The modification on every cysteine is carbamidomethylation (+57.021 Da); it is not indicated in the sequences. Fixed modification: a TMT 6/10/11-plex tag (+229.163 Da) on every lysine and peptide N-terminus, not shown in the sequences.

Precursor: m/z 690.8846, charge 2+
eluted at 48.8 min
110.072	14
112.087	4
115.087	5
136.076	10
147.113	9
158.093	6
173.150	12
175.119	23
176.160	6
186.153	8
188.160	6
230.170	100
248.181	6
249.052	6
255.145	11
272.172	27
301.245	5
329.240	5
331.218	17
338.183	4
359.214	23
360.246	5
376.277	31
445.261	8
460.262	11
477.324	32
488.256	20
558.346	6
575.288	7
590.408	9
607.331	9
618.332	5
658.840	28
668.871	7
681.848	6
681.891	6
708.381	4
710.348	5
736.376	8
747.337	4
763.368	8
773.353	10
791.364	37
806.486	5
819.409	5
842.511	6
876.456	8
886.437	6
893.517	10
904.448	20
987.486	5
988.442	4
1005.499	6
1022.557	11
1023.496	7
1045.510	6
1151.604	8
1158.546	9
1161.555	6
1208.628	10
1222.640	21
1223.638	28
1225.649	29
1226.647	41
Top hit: EESDTITK [99%]
Modifications: only the fixed ones
Theoretical neutral mass: 1379.7550 Da
Share of listed intensity explained: 46%
Source protein: LDLR chaperone boca (boca, Q8T9B6)
Location: 107-114
Protein's organism: Drosophila melanogaster
Residues whose order the peaks leave open: D4-T5
Peak assignments: 376.277 [y1] | 477.324 [y2] | 590.408 [y3] | 806.486 [y5] | 893.517 [y6] | 1022.557 [y7] | 359.214 [b1] | 488.256 [b2] | 575.288 [b3] | 791.364 [b5] | 904.448 [b6] | 1005.499 [b7] | 773.353 [b5-18] | 886.437 [b6-18] | 987.486 [b7-18] | 331.218 [a1] | 460.262 [a2] | 763.368 [a5] | 876.456 [a6] | 230.170 [cleaved tag]

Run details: Origin (species): Drosophila melanogaster. iPOND (isolation of proteins on nascent DNA) coupled to TMT quantitative proteomics was used to identify replication fork-associated proteins in post-MZT Drosophila embryos and cultured S2 cells. EdU pulse-labelled samples were compared with thymidine chase controls across biological replicates multiplexed in one TMT experiment per system. Sample conditions: extract: iPOND streptavidin pull-down of EdU-labelled nascent chromatin; multiplexed conditions: EdU pulse and thymidine chase replicates. Proteins were proteolysed with trypsin. Method used for fragmentation: HCD.